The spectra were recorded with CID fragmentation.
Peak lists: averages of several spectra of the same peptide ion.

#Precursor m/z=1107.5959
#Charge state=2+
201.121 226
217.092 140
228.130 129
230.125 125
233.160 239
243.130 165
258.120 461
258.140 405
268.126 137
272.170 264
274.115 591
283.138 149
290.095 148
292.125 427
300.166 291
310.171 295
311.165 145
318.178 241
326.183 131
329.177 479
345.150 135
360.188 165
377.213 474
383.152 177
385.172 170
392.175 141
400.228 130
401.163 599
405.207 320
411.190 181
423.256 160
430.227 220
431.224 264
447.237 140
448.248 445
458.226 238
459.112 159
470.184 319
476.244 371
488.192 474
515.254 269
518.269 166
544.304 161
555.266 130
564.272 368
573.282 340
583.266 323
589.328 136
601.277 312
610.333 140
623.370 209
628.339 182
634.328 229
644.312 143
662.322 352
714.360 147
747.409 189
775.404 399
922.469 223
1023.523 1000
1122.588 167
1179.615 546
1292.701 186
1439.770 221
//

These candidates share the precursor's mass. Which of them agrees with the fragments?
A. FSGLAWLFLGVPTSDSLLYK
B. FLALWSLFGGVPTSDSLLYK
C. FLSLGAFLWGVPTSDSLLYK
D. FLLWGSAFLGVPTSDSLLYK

A. Count of matched b and y ions: 14 for A, 6 for B, 7 for C and 10 for D.

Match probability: 99%
Fragment ions: 217.092: b2-H2O; 258.140: SGL internal; 274.115: b3-H2O; 290.095: SDS internal; 292.125: b3; 310.171: y2; 318.178: FLG internal; 329.177: SGLA internal; 377.213: a4; 401.163: PTSD internal; 405.207: b4; 423.256: y3; 447.237: WLF internal; 448.248: a5; 458.226: b5-H2O; 476.244: b5; 488.192: PTSDS internal; 518.269: AWLF internal; 601.277: PTSDSL internal; 623.370: y5; 634.328: a6; 644.312: b6-H2O; 662.322: b6; 747.409: a7; 775.404: b7; 922.469: b8; 1023.523: y9; 1122.588: y10; 1179.615: y11; 1292.701: y12; 1439.770: y13